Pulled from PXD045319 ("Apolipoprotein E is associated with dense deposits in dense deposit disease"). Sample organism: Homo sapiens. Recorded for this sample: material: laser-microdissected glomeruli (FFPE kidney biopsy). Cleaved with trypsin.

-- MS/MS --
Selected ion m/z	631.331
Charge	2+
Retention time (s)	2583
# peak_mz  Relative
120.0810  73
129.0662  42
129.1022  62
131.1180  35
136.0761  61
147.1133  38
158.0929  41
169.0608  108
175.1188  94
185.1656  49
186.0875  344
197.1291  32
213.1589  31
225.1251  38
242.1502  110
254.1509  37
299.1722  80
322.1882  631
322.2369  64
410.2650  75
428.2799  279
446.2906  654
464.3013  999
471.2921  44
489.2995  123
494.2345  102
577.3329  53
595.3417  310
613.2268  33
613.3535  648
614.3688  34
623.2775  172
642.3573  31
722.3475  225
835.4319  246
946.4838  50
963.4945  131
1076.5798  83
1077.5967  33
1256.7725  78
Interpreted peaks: 120.0810 Imm-F; 158.0929 a2+; 169.0608 b2-NH3+; 175.1188 y1+; 186.0875 b2+; 299.1722 b3+; 322.1882 y2+; 494.2345 y4+; 623.2775 y5+; 722.3475 y6+; 835.4319 y7+; 963.4945 y8+; 1076.5798 y9+
Top hit: GQLQLVEGN[Deamidated]FR (99%)
Modified residues: deamidation on N9
Elemental formula: C55H88N16O18
Share of listed intensity explained: 37%
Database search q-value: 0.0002
Observed mass: 1260.647 Da
Order taken from the database: G1-Q2, G8-N9